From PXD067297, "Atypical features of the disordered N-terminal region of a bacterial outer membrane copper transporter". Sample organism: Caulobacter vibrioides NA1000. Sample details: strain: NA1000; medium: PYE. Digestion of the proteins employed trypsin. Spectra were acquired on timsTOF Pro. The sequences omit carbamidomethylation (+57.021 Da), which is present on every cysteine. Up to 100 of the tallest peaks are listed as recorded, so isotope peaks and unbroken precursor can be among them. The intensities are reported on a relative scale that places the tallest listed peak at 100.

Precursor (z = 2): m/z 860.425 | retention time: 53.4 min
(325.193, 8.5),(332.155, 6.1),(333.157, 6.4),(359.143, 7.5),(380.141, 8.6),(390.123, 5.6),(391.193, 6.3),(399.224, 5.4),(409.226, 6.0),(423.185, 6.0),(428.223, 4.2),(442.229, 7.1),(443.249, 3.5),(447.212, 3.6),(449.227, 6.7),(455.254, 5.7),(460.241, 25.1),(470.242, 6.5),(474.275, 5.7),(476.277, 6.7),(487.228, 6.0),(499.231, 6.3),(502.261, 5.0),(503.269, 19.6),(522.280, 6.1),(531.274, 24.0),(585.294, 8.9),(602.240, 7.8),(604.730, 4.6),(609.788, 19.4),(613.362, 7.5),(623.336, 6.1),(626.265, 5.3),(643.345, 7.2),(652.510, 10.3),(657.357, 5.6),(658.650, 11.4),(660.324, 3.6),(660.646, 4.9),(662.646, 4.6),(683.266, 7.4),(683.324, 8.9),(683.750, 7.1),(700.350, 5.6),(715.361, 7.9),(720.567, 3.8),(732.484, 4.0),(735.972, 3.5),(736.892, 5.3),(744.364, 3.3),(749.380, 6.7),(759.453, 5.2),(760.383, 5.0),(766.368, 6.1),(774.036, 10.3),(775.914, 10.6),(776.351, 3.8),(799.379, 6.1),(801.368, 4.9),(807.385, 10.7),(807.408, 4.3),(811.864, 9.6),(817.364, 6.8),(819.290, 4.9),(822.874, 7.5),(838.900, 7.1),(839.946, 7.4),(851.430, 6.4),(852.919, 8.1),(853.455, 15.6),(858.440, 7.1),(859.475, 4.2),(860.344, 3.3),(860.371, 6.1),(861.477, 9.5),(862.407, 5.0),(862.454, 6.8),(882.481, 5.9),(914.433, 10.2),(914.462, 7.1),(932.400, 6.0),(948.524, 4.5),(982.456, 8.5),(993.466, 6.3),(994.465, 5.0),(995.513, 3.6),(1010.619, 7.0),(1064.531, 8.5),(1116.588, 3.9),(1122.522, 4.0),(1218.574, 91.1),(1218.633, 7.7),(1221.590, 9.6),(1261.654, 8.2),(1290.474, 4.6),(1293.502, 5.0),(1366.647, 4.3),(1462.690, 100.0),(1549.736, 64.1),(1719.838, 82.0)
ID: GLSPFPGAWFEAPSEK
Match probability: 99%
Chemical formula: C82H114N18O23
Theoretical neutral mass: 1718.8304 Da
Intensity explained: 45%
Bonds covered: 9 of 15
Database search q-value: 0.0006
Measured neutral mass: 1718.835 Da
Residues the ladder does not order: G1-L2, P6-A8, P13-K16
Peak annotations: y13 = 1462.690; y11 = 1218.574; p = 1719.838; y14 = 1549.736; y4 = 460.241; y5 = 531.274; y11++ = 609.788; y7 = 807.385; y12++ = 683.324; y4-H2O = 442.229; y8 = 993.466; y14-H2O++ = 766.368; b5 = 502.261; y8 iso1 = 994.465; y6 = 660.324